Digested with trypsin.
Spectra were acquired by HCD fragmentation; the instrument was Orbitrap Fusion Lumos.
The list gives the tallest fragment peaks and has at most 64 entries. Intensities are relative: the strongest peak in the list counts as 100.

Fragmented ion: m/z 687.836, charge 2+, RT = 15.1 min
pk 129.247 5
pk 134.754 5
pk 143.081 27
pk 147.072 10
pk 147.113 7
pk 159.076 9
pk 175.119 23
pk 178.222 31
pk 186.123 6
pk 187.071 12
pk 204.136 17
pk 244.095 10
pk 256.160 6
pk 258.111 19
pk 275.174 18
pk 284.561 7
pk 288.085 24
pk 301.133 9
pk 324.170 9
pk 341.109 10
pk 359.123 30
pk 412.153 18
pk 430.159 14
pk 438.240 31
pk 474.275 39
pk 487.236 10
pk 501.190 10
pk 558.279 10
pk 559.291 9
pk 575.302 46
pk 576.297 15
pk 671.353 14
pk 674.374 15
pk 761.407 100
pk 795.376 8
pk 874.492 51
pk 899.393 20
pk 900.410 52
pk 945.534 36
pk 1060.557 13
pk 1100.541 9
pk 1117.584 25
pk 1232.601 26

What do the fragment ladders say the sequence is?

The precursor has m/z 687.836 and charge 2+, which gives a neutral mass of 1373.657 Da.

Here is the y series, read from the C-terminus and starting from water plus a proton (19.018):
y1 147.113: +128.095 = K
y2 204.136: +57.023 = G
y3 275.174: +71.038 = A
y4 438.240: +163.066 = Y
y5 575.302: +137.062 = H
y6 674.374: +99.072 = V
y7 761.407: +87.033 = S
y8 874.492: +113.085 = L/I
y9 945.534: +71.042 = A
y10 1060.557: +115.023 = D
y11 1117.584: +57.027 = G
y12 1232.601: +115.017 = D
Last y ion to whole peptide (MH+): 142.06 = perhaps A + A

The b ions, taken from the N-terminus, build up from a proton (1.007):
b2 143.081: +142.074 = perhaps A + A
b3 258.111: +115.030 = D
b5 430.159: +172.048 = a gap consistent with D + G
b6 501.190: +71.031 = A

From these steps alone: <142.074>DGDALSVHYAGK. L = Leu or Ile.

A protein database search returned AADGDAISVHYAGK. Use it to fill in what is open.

142.074 Da is AA, whose residues add up to 142.074.
Its calculated mass is 1373.658 Da, and the precursor gives 1373.657.

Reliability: 0.99
Fragment assignments: y1 147.113, y2 204.136, y3 275.174, y4 438.240, y5 575.302, y6 674.374, y7 761.407, y8 874.492, y9 945.534, y10 1060.557, y11 1117.584, y11²⁺ 559.291, y12 1232.601, b2 143.081, b3 258.111, b5 430.159, b6 501.190, y5-NH3 558.279, y11-NH3 1100.541, b5-H2O 412.153, internal ADG 244.095, internal DGD 288.085, internal HY 301.133, internal SVH 324.170, internal ADGD 359.123, internal SVHY 487.236